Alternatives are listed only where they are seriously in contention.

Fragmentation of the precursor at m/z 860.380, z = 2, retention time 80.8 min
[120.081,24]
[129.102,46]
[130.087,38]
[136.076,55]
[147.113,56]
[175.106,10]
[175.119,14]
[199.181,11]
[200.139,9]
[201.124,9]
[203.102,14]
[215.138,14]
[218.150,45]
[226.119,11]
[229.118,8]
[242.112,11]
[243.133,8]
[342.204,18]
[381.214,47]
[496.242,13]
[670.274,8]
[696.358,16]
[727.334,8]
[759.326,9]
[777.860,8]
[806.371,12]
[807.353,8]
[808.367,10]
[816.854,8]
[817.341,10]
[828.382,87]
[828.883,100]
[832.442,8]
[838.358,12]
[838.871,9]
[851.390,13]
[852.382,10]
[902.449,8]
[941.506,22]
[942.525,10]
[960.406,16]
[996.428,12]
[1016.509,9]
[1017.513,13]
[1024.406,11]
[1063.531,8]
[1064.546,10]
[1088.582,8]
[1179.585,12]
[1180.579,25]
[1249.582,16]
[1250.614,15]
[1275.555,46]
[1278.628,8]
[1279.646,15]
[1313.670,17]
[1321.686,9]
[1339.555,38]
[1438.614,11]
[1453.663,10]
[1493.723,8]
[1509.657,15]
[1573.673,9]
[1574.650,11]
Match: TTGFGM(ox)IYDSLDYAK + a sodium ion in place of a proton (+21.982 Da) (site open) (90%)
Protein match: Small ribosomal subunit protein eS24 (RPS24, P62847)
Species: Homo sapiens
Interpreted peaks: 120.08 (imm. F), 129.10 (y1-H2O), 130.09 (y1-NH3), 136.08 (imm. Y), 147.11 (y1), 175.11 (a2), 200.14 (y2-H2O), 201.12 (y2-NH3), 203.10 (b2), 218.15 (y2), 242.11 (b3-H2O), 381.21 (y3), 496.24 (y4), 696.36 (y6), 727.33 (y13-CH4SO(2+)), 759.33 (y13(2+)), 828.38 (parent-CH4SO(2+)), 828.88 (parent-CH4SO(2+) M+1), 960.41 (b9-CH4SO), 996.43 (y8), 1024.41 (b9), 1275.56 (b12-CH4SO), 1339.56 (b12), 1438.61 (b13-CH4SO), 1453.66 (y13-CH4SO), 1509.66 (b14-CH4SO)

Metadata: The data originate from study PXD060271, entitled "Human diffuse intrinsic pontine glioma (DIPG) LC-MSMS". Material from Homo sapiens was analysed. Enzyme: trypsin. The spectra come from Q Exactive HF, and fragmentation was by HCD.